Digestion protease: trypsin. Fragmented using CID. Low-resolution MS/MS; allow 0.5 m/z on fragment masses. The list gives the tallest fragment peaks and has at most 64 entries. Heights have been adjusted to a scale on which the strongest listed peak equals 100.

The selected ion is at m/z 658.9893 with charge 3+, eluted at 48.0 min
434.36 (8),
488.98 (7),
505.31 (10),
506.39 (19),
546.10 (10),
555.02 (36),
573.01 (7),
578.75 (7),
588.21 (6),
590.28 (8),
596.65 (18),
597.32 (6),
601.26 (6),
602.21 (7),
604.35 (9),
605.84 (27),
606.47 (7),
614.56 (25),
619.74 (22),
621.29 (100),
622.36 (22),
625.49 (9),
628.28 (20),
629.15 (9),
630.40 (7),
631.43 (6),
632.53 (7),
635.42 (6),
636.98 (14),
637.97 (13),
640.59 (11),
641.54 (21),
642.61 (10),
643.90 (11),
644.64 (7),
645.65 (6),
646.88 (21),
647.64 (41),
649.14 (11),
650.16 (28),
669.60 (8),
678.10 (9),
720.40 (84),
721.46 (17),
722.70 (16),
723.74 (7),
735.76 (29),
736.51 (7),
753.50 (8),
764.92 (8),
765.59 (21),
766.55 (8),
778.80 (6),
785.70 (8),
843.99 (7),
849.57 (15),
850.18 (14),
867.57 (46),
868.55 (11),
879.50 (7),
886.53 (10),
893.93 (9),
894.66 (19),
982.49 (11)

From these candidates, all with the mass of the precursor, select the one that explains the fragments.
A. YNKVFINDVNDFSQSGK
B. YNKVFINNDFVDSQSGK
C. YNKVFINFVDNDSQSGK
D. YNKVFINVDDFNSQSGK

YNKVFINNDFVDSQSGK, candidate B. A count of matched b and y ions gives 11 for A, 18 for B, 13 for C and 12 for D.

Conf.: 99%
Matched peaks:
  434.36 y8^2
  505.31 b4
  506.39 y5
  555.02 b9^2
  604.35 y6-17
  605.84 y11^2
  621.29 y6
  622.36 y6 isotope
  635.42 b5-17
  678.10 b11^2
  720.40 y7
  721.46 y7 isotope
  735.76 b12^2 or y13^2
  765.59 b6
  766.55 b6 isotope
  785.70 y14^2
  849.57 y15^2 or y8-18
  867.57 y8
  868.55 y8 isotope
  879.50 b7
  886.53 b15^2
  982.49 y9